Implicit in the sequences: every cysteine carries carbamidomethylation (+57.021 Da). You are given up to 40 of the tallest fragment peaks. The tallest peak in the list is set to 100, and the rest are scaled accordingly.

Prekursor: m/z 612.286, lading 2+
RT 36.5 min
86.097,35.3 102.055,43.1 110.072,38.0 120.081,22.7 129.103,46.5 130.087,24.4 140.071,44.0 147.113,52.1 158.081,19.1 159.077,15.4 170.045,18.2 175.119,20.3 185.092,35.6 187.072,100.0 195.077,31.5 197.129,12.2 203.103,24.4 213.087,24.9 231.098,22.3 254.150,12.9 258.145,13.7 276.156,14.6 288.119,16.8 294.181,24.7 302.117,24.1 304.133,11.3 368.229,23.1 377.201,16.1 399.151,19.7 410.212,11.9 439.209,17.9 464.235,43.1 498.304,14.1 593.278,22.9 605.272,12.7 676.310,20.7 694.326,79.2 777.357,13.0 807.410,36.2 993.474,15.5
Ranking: {"ETGEITESTEK": "high, 99%"}
PTMs: none
Calculated monoisotopic mass: 1222.5565 Da
Backbone bonds with an ion: 9 of 10
Protein: Chaperone protein ClpB (clpB, Q99VB5)
Observed mass: 1222.557 Da
Order not fixed by the main ion series: E1-T2
Peaks accounted for:
86.097,35.3[immonium L/I] 102.055,43.1[a1] 110.072,38.0[unknown] 120.081,22.7[unknown] 129.103,46.5[y1-H2O] 130.087,24.4[y1-NH3] 140.071,44.0[unknown] 147.113,52.1[y1] 158.081,19.1[unknown] 159.077,15.4[TG internal] 170.045,18.2[unknown] 175.119,20.3[unknown] 185.092,35.6[unknown] 187.072,100.0[GE internal] 195.077,31.5[unknown] 197.129,12.2[unknown] 203.103,24.4[a2] 213.087,24.9[b2-H2O] 231.098,22.3[b2] 254.150,12.9[unknown] 258.145,13.7[y2-H2O] 276.156,14.6[y2] 288.119,16.8[b3] 294.181,24.7[unknown] 302.117,24.1[unknown] 304.133,11.3[unknown] 368.229,23.1[unknown] 377.201,16.1[y3] 399.151,19.7[b4-H2O] 410.212,11.9[unknown] 439.209,17.9[unknown] 464.235,43.1[y4] 498.304,14.1[unknown] 593.278,22.9[y5] 605.272,12.7[unknown] 676.310,20.7[y6-H2O] 694.326,79.2[y6] 777.357,13.0[unknown] 807.410,36.2[y7] 993.474,15.5[y9]

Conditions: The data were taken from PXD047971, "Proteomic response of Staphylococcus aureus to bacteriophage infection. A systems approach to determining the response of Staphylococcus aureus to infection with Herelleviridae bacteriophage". Species of origin: Staphylococcus aureus. Proteolytic enzyme: trypsin. The peptides were measured on Q Exactive HF.